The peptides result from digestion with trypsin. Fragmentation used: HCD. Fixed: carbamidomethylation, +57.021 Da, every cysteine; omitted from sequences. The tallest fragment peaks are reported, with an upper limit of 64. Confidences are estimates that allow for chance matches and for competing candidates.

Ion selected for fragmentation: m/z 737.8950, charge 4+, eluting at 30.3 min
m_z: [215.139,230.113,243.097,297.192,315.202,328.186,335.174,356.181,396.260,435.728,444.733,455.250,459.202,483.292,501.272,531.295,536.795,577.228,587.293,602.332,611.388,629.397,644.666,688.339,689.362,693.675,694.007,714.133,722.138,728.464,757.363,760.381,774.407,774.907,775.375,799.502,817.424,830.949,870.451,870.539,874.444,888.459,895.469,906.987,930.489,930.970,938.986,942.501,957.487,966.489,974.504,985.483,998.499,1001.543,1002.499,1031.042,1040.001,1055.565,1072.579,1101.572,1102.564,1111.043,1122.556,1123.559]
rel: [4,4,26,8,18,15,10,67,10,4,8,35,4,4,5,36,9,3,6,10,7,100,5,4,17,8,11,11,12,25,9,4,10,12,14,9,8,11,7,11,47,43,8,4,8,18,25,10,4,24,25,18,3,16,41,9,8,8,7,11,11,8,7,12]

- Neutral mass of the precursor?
  M = (m/z − 1.00728) × 4 = 2947.551 Da.

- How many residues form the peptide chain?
  29 amino acid residues.

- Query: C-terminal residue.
  Lysine (K).

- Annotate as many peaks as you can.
  215.139 -> LT internal, 297.192 -> PAK internal, 315.202 -> y6++, 396.260 -> VPAK internal, 435.728 -> b9-H2O++, 444.733 -> b9++, 483.292 -> PAKVS internal, 501.272 -> b10++, 536.795 -> b11++, 587.293 -> b6+, 611.388 -> y6-H2O+, 629.397 -> y6+, 644.666 -> b19+++, 688.339 -> b7+, 693.675 -> b20+++, 694.007 -> b20+++ isotope, 728.464 -> y7+, 757.363 -> b8-H2O+, 774.407 -> y15++, 774.907 -> y15++ isotope, 775.375 -> b8+, 799.502 -> y8+, 830.949 -> y16++, 870.451 -> b9-H2O+, 870.539 -> y9+, 888.459 -> b9+, 895.469 -> y17++, 906.987 -> y18-CH4SO++, 930.970 -> b18++, 938.986 -> y18++, 942.501 -> y19-CH4SO++, 957.487 -> b19-H2O++, 966.489 -> b19++, 974.504 -> y19++, 1001.543 -> b10+, 1031.042 -> y20++, 1040.001 -> b20++, 1072.579 -> b11+, 1111.043 -> b22++

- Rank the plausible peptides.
  KAGCAVTSLLASELTKDDAM(+15.99)AAVPAKVSK (99%)

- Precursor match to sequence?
  The calculated m/z equals 737.8912; accordingly, the error equals +5.1 ppm.

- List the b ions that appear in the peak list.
  b6, b7, b8, b9, b10, b11, b18, b19, b20 and b22.